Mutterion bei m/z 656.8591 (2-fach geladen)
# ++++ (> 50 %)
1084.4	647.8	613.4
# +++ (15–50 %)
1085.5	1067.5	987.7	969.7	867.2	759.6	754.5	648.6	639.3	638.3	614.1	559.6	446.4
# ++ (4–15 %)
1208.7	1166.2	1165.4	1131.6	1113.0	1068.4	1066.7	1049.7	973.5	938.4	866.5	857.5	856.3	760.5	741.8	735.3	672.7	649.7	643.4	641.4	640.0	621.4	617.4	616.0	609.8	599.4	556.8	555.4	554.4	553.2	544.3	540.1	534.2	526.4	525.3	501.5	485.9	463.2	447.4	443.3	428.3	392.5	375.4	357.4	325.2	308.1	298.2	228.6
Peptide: IDQLM[+15.9949]HLLWK
Assignment confidence: 0.65
Fragment ions: y3 (446.4), y4 (559.6), y8 (1084.4), b5 (617.4), b6 (754.5), b7 (867.2), y3-18 (428.3), y8-18 (1066.7), y8-17 (1067.5), b5-18 (599.4), precursor-18(2+) (647.8), y3+i (447.4), y8-17+i (1068.4), y8+i (1085.5)

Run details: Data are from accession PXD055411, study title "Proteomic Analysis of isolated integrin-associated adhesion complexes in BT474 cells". organism=Homo sapiens. Integrin-associated adhesion complexes were isolated from HER2-positive BT474 breast cancer cells plated on different extracellular matrix substrates (fibronectin, collagen, latency-associated peptide) and analysed by proteomics. The study relates to adhesion and receptor trafficking in the context of trastuzumab response, with repeated independent experiments each run as several fractions. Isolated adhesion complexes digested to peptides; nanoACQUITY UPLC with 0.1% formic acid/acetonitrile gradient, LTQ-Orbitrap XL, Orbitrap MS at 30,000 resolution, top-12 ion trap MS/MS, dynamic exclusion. Conditions of this sample: strain: BT474; material: isolated integrin-associated adhesion complexes. Fragment tolerance: 0.5 m/z.